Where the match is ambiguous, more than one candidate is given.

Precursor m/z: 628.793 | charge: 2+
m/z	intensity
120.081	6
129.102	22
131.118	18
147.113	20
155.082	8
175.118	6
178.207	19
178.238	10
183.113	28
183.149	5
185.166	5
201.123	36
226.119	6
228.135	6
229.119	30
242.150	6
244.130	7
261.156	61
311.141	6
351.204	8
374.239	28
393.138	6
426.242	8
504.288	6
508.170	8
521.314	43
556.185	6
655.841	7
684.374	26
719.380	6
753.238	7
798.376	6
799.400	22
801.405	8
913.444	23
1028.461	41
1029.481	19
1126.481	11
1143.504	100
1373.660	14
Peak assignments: 147.11: y1 +K, 261.16: y2 +N, 374.24: y3 +L, 521.31: y4 +F, 684.37: y5 +Y, 799.40: y6 +D, 913.44: y7 +N, 1143.50: y9 +DD, 229.12: b2 +LD, 129.10: y1-H2O, 244.13: y2-NH3, 504.29: y4-NH3, 1126.48: y9-NH3, 556.19: b5-NH3, 201.12: a2, 228.14: internal LN, 311.14: internal YF, 508.17: internal DNDY, 120.08: immonium F
Proposed peptide: LDDNDYFLNK
Conf.: secure
PTMs: none | Calculated monoisotopic mass: 1255.5721 Da | Share of listed intensity explained: 66% | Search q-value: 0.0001 | Observed mass: 1255.571 Da

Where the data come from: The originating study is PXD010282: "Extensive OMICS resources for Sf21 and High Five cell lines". The study covers Spodoptera frugiperda and Trichoplusia ni. Recorded for this sample: strain: High Five; material: cells; extract: tryptic peptides, high pH reversed-phase prefractionated; method: MaxQuant Andromeda peak list, HCD FTMS. Protein digestion was performed with trypsin. Processing: isotope clusters collapsed and converted to charge 1; other peaks left as measured.